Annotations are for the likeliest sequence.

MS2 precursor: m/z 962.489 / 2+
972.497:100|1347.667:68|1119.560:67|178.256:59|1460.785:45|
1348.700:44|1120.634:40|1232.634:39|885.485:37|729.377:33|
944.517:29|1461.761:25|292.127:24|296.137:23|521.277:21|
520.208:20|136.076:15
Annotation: 136.076 is imm Y; 292.127 is YQ internal; 521.277 is y5; 729.377 is y7; 885.485 is y9; 972.497 is y10; 1119.560 is y11; 1232.634 is y12; 1347.667 is y13; 1460.785 is y14
Sequence: ATYQLDLFSGVAHGFAAR (90%)
Elemental formula: C88H130N24O25; Calculated monoisotopic mass: 1922.9639 Da; Intensity explained: 65%; Cleavages seen: 8 of 17; Termini: one end was not made by the enzyme; Order not shown by the fragments: A1-Q4, G10-V11, A12-H13, G14-R18

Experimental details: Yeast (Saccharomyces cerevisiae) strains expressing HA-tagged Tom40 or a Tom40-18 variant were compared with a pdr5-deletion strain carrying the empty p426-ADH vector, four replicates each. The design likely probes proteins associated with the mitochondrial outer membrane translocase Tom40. Digest: trypsin. MS2 fragmentation method: HCD.